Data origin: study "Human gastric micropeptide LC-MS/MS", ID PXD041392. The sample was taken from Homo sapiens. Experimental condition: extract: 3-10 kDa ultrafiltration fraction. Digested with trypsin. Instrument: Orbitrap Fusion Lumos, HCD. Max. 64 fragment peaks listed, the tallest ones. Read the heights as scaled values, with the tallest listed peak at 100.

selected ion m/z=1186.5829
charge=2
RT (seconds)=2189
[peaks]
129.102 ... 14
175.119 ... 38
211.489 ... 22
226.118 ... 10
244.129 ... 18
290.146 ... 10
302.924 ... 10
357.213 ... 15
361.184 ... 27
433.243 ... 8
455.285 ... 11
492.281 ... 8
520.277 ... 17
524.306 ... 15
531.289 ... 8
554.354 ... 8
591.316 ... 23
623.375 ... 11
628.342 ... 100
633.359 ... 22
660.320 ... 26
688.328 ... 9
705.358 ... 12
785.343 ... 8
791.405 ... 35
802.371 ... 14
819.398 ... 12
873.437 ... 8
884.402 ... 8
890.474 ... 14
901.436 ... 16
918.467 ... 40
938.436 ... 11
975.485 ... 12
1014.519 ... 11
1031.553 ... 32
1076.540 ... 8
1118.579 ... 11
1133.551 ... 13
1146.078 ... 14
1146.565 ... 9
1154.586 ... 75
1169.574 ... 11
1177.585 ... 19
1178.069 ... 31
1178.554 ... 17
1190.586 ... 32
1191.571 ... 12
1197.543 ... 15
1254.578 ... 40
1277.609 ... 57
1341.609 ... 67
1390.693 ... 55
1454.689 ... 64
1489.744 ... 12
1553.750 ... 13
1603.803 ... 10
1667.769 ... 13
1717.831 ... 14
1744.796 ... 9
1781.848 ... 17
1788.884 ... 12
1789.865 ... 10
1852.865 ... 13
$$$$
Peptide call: KDLYANNVLSGGTTM[Oxidation]YPGIADR
Reliability: 99%
Next best: none found
Modifications: oxidation on M15
Calculated mass: 2371.1478 Da
Error: +1.4 ppm
Explained intensity: 78%
Bonds covered: 17 of 21
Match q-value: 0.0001
Observed mass: 2371.151 Da
Order not fixed by the main ion series: K1-D2, G12-T14, G18-I19
Peak labels:
y6 628.34
precursor-CH4SO²⁺ 1154.59
y13 1341.61
y14 1454.69
y13-CH4SO 1277.61
y14-CH4SO 1390.69
b8 918.47
y12 1254.58
y1 175.12
y7 791.41
b9 1031.55
y12-CH4SO 1190.59
precursor-NH3²⁺ 1178.07
y3 361.18
b5 591.32
precursor-H2O²⁺ 1177.59
b2 244.13
y17 1781.85
b4 520.28
b8-NH3 901.44
y11 1197.54
b3 357.21
a8 890.47
b7-NH3 802.37
y18 1852.87
y15 1553.75
y11-CH4SO 1133.55
y9-CH4SO 975.49
b7 819.40
b6 705.36
y18-CH4SO 1788.88
b10 1118.58
b9-NH3 1014.52
y8 938.44
y16-CH4SO 1603.80
b2-H2O 226.12
y2 290.15
b6-NH3 688.33
y5 531.29
a4 492.28
y10-CH4SO 1076.54